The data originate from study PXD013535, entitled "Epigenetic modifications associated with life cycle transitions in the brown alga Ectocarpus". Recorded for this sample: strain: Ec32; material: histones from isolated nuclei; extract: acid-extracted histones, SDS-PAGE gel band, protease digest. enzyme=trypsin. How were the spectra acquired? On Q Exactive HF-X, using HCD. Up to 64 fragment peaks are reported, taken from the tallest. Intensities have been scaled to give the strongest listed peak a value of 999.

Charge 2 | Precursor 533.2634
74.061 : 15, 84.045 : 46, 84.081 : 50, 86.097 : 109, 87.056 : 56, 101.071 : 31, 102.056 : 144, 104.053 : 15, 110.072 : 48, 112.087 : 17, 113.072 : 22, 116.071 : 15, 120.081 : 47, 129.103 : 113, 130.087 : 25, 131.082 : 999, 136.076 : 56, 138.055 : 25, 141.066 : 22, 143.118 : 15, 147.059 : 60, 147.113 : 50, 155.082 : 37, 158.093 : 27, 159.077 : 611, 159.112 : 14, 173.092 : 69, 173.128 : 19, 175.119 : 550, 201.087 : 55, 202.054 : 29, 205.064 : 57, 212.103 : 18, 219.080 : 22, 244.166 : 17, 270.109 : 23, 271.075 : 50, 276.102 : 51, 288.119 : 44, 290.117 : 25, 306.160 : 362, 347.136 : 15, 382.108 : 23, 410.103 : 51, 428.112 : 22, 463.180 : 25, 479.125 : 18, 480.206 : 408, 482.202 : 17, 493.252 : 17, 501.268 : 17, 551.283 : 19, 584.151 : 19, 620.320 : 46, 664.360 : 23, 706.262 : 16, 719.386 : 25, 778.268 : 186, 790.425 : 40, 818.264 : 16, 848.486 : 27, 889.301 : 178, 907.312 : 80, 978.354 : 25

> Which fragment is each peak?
{"74.061": "imm(T)", "86.097": "imm(L/I)", "104.053": "imm(M)", "112.087": "imm(R-NH3)", "141.066": "b2-CH4SO", "158.093": "y1-NH3", "175.119": "y1", "205.064": "b2", "212.103": "b3-CH4SO", "276.102": "b3", "347.136": "b4", "501.268": "parent-CH4SO^2", "620.320": "y5", "719.386": "y6", "790.425": "y7"}

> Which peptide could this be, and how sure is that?
M(ox)GAAVTLAC(cam)R
Posterior probability: 0.99

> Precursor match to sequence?
From the calculated m/z, 533.2626, an error of +1.5 ppm follows.